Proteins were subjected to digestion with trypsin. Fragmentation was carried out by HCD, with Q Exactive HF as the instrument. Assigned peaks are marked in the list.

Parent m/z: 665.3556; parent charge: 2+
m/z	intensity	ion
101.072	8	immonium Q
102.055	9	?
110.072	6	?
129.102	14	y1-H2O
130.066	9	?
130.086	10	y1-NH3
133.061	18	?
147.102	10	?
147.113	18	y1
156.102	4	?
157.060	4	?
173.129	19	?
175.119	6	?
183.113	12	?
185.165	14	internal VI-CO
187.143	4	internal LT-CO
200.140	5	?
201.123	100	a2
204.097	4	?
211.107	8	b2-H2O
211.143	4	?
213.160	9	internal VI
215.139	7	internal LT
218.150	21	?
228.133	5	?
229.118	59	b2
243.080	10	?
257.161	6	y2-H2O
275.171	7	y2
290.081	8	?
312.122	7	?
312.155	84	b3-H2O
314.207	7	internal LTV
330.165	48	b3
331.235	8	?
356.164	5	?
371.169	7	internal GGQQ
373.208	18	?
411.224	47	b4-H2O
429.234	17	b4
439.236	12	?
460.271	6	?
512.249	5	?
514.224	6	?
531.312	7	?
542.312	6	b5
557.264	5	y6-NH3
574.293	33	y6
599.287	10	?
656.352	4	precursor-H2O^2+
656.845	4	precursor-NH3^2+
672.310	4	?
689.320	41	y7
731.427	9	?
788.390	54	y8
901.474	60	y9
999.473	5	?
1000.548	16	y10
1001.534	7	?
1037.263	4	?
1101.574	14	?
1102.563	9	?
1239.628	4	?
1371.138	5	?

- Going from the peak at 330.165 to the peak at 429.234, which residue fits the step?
  The gap is 99.069, which matches valine (V), residue mass 99.068.

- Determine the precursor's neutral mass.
  Using (m/z − 1.00728) × 2, the mass is 1328.697 Da.

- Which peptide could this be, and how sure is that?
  {"DLTVIVDGGGQQK": "near certain, 99%"}